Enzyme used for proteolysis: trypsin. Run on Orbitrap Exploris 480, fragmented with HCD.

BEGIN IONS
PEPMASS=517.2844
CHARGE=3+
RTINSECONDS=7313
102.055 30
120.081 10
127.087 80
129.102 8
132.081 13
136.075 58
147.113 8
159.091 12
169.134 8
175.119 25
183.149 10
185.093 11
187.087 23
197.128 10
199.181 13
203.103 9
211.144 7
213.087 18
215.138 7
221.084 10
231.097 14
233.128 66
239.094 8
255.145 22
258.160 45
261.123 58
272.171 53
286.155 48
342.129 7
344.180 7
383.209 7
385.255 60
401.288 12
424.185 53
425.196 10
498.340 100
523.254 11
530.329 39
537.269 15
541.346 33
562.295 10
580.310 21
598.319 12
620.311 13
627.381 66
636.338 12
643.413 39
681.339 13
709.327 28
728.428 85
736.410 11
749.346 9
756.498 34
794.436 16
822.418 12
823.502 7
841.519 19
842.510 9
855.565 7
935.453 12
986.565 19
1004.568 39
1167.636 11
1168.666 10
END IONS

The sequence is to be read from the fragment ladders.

The precursor has m/z 517.2844 and charge 3+, which gives a neutral mass of 1548.831 Da.

The y ions, taken from the C-terminus, build up from water plus a proton (19.018):
y1 175.119: +156.101 = R
y2 272.171: +97.052 = P
y3 385.255: +113.084 = L/I
y4 498.340: +113.085 = L/I
y5 627.381: +129.041 = E
y6 728.428: +101.047 = T
y7 841.519: +113.091 = L/I
y8 1004.568: +163.049 = Y
y9 1167.636: +163.068 = Y
From the final y ion to the full peptide (MH+): 382.20 = a stretch that the mass alone does not identify

The b-ion series, read from the N-terminus, with a start of 1.007 (one proton):
b2 286.155: +285.148 = a gap that fits E + R, or V + W (order open)
b3 383.209: +97.054 = P
b5 709.327: +326.118 = perhaps Y + Y
b6 822.418: +113.091 = L/I

Partial sequence: [gap 285.148]PYYLTELLPR. Leu and Ile weigh the same, so both are written L.

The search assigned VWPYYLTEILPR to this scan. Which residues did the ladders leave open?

285.148: VW, 285.148 by calculation
The whole peptide comes to 1548.834 Da, against 1548.831 measured.

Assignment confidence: very high
Explained peaks:
y1: 175.119
y2: 272.171
y3: 385.255
y4: 498.340
y5: 627.381
y6: 728.428
y7: 841.519
y8: 1004.568
y9: 1167.636
b2: 286.155
b3: 383.209
b5: 709.327
b6: 822.418
y2-NH3: 255.145
y7-H2O: 823.502
y8-H2O: 986.565
a2: 258.160
a5: 681.339
LP-CO internal: 183.149
LT-H2O internal: 197.128
TE-CO internal: 203.103
LP internal: 211.144
TE-H2O internal: 213.087
LT internal: 215.138
TE internal: 231.097
PY-CO internal: 233.128
PY internal: 261.123
LTE internal: 344.180
PYY internal: 424.185
PYYL internal: 537.269
imm E: 102.055
imm Y: 136.075
imm W: 159.091
Probable co-eluting peptide: QTPLASPVLIELLR, 3+, precursor 517.31. Ions: y3 401.288, y4 530.329, b6 598.319, y5 643.413, y6 756.498, b8 794.436, y7 855.565